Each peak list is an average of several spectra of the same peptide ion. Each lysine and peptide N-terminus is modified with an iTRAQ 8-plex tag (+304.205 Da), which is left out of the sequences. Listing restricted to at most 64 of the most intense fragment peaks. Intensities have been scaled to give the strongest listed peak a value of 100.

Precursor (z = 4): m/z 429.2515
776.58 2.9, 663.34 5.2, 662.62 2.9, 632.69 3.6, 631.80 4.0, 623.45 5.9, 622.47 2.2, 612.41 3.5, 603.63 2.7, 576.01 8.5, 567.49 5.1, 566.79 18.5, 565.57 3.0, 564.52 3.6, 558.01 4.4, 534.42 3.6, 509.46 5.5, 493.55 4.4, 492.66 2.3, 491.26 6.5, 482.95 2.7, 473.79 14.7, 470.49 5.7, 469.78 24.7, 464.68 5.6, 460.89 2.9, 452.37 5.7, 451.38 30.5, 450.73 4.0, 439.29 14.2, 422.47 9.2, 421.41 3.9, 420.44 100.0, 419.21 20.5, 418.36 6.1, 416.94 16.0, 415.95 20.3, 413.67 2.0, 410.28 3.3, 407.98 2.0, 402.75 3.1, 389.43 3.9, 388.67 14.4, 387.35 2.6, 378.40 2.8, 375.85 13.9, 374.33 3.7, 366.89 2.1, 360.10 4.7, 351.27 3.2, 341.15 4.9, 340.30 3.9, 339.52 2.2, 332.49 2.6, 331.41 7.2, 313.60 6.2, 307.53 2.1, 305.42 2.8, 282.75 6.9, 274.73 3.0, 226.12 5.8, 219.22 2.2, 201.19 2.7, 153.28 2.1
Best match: SVGDLTSADLK - 0.99
Mods: only the fixed ones; Explained intensity: 37%; Protein match: Phosphoglycerate kinase 1, chloroplastic (PGK1, Q9LD57); Order not shown by the fragments: S1-V2, G3-D4, A8-D9
Peak assignments:
y(1) 451.38
y(2) 564.52
y(4)^2 375.85
y(5)^2 419.21
y(6)^2 469.78
b(2) 491.26
b(4) 663.34
b(5) 776.58
b(5)^2 388.67
b(6)^2 439.29
b(9)^2 576.01
b(7)-18^2 473.79
b(9)-18^2 566.79
y(1) 13C 452.37

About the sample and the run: Material from Arabidopsis thaliana was analysed. Fragmentation was carried out by CID. Expect fragment mass errors of up to 0.5 m/z.